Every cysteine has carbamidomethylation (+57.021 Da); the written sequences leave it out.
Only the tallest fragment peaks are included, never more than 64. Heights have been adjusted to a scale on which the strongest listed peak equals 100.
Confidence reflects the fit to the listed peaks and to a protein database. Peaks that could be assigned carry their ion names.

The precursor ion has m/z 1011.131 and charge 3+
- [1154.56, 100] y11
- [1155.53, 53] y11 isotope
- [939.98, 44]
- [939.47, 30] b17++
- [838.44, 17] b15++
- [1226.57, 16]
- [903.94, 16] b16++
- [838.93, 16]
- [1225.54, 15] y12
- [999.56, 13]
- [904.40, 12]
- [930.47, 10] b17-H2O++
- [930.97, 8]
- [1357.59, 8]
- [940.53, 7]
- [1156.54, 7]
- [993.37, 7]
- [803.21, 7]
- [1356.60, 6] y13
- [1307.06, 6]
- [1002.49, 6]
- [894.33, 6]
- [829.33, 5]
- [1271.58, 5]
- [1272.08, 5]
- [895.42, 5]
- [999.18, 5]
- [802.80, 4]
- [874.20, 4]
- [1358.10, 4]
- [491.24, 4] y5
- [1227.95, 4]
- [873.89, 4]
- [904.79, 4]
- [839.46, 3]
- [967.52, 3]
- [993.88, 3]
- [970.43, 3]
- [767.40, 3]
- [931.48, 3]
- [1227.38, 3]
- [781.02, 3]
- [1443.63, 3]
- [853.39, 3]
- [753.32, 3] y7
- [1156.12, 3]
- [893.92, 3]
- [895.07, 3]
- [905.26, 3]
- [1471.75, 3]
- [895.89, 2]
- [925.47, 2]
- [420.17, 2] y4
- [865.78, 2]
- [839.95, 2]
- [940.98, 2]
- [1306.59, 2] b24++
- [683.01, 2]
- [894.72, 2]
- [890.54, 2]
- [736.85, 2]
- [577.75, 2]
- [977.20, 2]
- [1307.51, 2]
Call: AQLYTQHQYEVTAAAMAPSGCYVATGDK, probable, 90%
PTMs: only the fixed ones
Formula: C131H199N35O44S2
Bond coverage: 6 of 27
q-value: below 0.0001
Protein: Intraflagellar transport protein 122 homolog (AB1Y20_010272, A0AB34K4D8)
Protein's organism: Prymnesium parvum

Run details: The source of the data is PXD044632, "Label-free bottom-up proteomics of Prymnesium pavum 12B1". Sample origin: Prymnesium parvum. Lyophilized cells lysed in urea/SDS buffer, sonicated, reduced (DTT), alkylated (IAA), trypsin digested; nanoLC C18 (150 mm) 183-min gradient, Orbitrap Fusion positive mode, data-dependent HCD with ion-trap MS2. Conditions of this sample: strain: 12B1; material: lyophilized cell pellet; extract: tryptic peptides (urea/SDS lysate). Proteins were cut into peptides with trypsin. Data were collected with CID fragmentation on Orbitrap Fusion. Expect fragment mass errors of up to 0.5 m/z.